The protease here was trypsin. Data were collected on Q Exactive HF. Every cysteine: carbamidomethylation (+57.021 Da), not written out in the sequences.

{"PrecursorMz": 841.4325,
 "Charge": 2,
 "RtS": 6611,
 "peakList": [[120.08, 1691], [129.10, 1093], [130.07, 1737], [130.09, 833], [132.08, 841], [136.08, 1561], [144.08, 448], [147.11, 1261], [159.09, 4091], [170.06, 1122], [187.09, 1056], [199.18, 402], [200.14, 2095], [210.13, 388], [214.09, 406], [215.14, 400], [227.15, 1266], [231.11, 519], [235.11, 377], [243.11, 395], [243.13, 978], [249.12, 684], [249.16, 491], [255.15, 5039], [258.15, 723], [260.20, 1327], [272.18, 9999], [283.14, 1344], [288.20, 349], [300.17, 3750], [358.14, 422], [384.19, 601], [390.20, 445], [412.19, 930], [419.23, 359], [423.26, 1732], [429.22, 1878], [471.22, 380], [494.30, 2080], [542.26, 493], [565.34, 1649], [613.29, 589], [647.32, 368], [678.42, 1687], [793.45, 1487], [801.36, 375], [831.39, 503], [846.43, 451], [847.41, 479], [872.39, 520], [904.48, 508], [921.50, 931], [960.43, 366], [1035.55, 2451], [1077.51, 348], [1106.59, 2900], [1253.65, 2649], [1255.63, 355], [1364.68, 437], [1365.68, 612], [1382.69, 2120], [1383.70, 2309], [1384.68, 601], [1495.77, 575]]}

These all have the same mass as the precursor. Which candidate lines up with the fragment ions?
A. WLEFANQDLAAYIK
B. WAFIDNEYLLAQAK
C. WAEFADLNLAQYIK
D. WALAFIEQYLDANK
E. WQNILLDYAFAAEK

A.

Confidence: very high
Ion assignments: 120.08 = imm(F); 129.10 = y1-H2O+; 130.09 = y1-NH3+; 136.08 = imm(Y); 147.11 = y1+; 159.09 = imm(W); 215.14 = int LE-CO; 235.11 = int AY; 243.11 = int NQ; 243.13 = int LE; 260.20 = y2+; 272.18 = a2+; 300.17 = b2+; 358.14 = int NQD; 390.20 = int LEF; 419.23 = int LAAY; 423.26 = y3+; 429.22 = b3+; 471.22 = int NQDL; 494.30 = y4+; 565.34 = y5+; 647.32 = b5+; 678.42 = y6+; 793.45 = y7+; 872.39 = b7-NH3+; 904.48 = y8-NH3+; 921.50 = y8+; 1035.55 = y9+; 1106.59 = y10+; 1253.65 = y11+; 1364.68 = y12-H2O+; 1365.68 = y12-H2O+ M+1; 1382.69 = y12+; 1383.70 = y12+ M+1; 1495.77 = y13+